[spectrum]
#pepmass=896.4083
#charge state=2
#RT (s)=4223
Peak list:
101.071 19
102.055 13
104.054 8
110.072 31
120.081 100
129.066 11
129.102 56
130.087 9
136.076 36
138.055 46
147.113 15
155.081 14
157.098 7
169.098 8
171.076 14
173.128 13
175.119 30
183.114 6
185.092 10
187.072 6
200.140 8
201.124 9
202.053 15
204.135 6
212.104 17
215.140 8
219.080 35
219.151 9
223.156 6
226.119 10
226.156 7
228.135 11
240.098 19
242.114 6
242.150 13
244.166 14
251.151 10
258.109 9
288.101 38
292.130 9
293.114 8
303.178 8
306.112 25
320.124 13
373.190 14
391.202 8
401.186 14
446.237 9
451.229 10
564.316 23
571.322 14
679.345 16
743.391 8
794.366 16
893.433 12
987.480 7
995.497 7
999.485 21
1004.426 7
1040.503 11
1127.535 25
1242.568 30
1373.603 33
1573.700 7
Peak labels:
ion	m/z
y1 +R	175.12
y3 +FE	451.23
y4 +I	564.32
y5 +D	679.35
y6 +N[+0.9840]	794.37
y7 +V	893.43
y8 +F	1040.50
y9 +S	1127.54
y10 +N[+0.9840]	1242.57
y11 +M	1373.60
b2 +AM[+15.9949]	219.08
b3 +S	306.11
b2-CH4SO	155.08
b3-CH4SO	242.11
b3-H2O	288.10
b4-H2O	401.19
internal-SI-CO	173.13
internal-SI-H2O	183.11
internal-SI	201.12
imm. E	102.06
imm. M	104.05
imm. F	120.08
Candidate: AM[+15.9949]SIMN[+0.9840]SFVN[+0.9840]DIFER (good, 90%)
Molecular formula: C77H118N18O27S2; Mass error: +9.2 ppm; Bonds covered: 12 of 14; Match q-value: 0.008; Organism: Drosophila melanogaster; Residues whose order the peaks leave open: A1-M2, F13-E14

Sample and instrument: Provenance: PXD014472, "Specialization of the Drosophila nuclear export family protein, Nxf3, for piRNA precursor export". This sample is of Drosophila melanogaster origin. Ovaries from about 100 w1118 flies lysed in RIPA buffer, Nxf3 immunoprecipitated with an antibody on protein A/G magnetic beads, trypsin-digested on beads, analysed on a Q Exactive HF and searched with SequestHT in Proteome Discoverer 2.2. The enzyme used for digestion was trypsin. For these measurements the instrument was Q Exactive HF and fragmentation was done by HCD.